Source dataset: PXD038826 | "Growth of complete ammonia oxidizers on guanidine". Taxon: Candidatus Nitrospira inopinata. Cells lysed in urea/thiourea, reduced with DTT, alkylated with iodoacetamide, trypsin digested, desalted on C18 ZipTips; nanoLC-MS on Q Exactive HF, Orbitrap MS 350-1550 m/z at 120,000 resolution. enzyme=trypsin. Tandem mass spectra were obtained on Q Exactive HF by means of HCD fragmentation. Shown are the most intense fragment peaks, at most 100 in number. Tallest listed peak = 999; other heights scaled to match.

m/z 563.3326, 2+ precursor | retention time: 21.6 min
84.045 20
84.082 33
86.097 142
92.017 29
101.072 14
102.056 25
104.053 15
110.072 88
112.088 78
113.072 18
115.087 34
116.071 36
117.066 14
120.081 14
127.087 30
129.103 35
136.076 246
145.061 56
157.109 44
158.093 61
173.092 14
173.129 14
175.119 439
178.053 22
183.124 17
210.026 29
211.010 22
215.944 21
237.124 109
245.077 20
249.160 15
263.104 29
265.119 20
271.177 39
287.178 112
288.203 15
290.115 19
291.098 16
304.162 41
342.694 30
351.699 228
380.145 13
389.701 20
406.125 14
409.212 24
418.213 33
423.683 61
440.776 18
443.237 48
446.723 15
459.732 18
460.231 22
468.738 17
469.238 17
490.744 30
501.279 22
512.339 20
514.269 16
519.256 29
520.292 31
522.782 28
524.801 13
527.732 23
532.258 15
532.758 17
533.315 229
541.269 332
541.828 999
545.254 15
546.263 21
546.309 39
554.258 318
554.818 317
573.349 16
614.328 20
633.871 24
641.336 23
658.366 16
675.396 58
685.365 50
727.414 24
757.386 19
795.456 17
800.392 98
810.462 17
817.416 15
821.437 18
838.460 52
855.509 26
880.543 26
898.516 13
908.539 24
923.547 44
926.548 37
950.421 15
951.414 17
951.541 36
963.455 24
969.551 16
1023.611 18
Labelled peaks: 175.119 y1, 554.818 parent-NH3++, 136.076 immonium Y, 86.097 immonium L/I, 112.088 immonium R-NH3, 158.093 y1-NH3, 675.396 b5, 838.460 b6, 157.109 y1-H2O, 923.547 a7, 271.177 y2-NH3, 951.541 b7, 727.414 y5, 614.328 y4, 821.437 b6-NH3, 810.462 a6, 969.551 y7, 658.366 b5-NH3, 288.203 y2, 898.516 y6
Likeliest peptide: RAK[Carbamyl]LYYLR
Estimated confidence: 0.80
Also possible: [Carbamyl]-RAKLYYLR, 0.05
Positional isomers that this scan does not fully resolve.